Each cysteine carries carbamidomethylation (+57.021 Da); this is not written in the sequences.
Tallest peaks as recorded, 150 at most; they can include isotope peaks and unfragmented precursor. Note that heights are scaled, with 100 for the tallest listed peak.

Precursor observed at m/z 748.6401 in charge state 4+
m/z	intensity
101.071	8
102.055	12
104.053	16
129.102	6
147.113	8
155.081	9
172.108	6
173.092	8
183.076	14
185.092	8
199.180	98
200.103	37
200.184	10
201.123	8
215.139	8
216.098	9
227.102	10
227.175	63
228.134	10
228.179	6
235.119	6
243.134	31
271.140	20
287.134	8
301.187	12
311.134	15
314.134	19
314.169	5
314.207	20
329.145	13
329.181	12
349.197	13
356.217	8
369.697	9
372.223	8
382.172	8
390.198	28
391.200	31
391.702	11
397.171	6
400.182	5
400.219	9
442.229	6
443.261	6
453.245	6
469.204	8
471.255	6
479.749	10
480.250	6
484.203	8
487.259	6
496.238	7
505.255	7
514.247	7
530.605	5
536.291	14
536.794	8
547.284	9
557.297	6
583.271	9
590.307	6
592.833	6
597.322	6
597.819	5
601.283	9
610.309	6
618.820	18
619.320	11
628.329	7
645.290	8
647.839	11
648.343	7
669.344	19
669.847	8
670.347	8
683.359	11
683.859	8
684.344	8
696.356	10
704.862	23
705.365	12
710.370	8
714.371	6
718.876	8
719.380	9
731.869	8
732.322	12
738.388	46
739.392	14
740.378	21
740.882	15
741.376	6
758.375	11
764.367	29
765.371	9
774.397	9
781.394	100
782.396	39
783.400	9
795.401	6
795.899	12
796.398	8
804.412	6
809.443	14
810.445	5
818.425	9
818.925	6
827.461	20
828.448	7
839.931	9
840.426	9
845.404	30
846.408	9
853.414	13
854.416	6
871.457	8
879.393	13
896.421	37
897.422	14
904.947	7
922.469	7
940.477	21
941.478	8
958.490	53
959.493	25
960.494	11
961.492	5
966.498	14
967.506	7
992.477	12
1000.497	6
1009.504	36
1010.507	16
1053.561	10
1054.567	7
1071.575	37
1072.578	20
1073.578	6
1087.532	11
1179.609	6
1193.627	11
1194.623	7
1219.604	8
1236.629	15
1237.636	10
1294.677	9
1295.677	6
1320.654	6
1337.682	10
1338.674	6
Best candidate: LISPESTVMLLEAQAATGGIIDPHRN[+0.9840]EK
Conf.: 0.90
Also possible: LISPESTVMLLEAQAATGGIIDPHR[+0.9840]NEK (prob. 0.10)
Modifications: deamidation on N26
Calculated mass: 2990.5383 Da
Intensity explained: 71%
Source protein: Desmoplakin (DSP, P15924)
Organism: Homo sapiens
Observed mass: 2990.531 Da
Fragment assignments, assuming the first: y1 (147.113); y4 (547.284); y5 (684.344); y6 (781.394); y6++ (391.200); y7 (896.421); y8 (1009.504); y8++ (505.255); y10 (1179.609); y10++ (590.307); y11 (1236.629); y11++ (618.820); y12 (1337.682); y12++ (669.344); y13++ (704.862); y14++ (740.378); y15++ (804.412); y16++ (839.931); y26+++ (922.469); b2 (227.175); b3 (314.207); b9 (958.490); b10 (1071.575); y1-H2O (129.102); y6-NH3 (764.367); y7-NH3 (879.393); y8-NH3 (992.477); y11-NH3 (1219.604); y11-NH3++ (610.309); y12-NH3 (1320.654); y13-NH3++ (696.356); y14-NH3++ (731.869); y15-H2O++ (795.401); y15-NH3++ (795.899); b7-H2O (710.370); b8-H2O (809.443); b9-H2O (940.477); b10-H2O (1053.561); a2 (199.180); int(AT-H2O) (155.081); int(AQ-CO) (172.108); int(AT) (173.092); int(SP) (185.092); int(AQ) (200.103); int(IS) (201.123); int(LE-CO) (215.139); int(TGG) (216.098); int(PE) (227.102); int(GGI) (228.134); int(PH) (235.119); int(LE) (243.134); int(AQA) (271.140); int(ATGG) (287.134); int(EAQ-H2O) (311.134); int(SPE) (314.134); int(LEA) (314.169); int(EAQ) (329.145); int(TGGI) (329.181); int(LLE) (356.217); int(EAQA) (400.182); int(LEAQ) (442.229); int(MLLE) (487.259); int(PESTV) (514.247); int(PESTVM) (645.290); immonium Q (101.071); immonium E (102.055); immonium M (104.053); a2 isotope (200.184); b2 isotope (228.179); y6++ isotope (391.702); y11++ isotope (619.320); y12++ isotope (669.847); y12++ 2nd isotope (670.347); y13++ isotope (705.365); y14++ isotope (740.882); y6-NH3 isotope (765.371); y6 isotope (782.396); y6 2nd isotope (783.400); y15-NH3++ isotope (796.398); b8-H2O isotope (810.445); y16++ isotope (840.426); y7 isotope (897.422); b9-H2O isotope (941.478); b9 isotope (959.493); b9 2nd isotope (960.494); b9 3rd isotope (961.492); y8 isotope (1010.507); b10-H2O isotope (1054.567); b10 isotope (1072.578); b10 2nd isotope (1073.578); y11 isotope (1237.636); y12 isotope (1338.674)

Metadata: This sample is of Homo sapiens origin. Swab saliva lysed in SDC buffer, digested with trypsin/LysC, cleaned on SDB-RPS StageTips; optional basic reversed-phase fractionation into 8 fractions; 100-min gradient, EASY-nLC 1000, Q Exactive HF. Experimental condition: material: saliva; clinical group: healthy; fraction: 6. Enzymatic digestion was performed using trypsin. Fragmentation | HCD.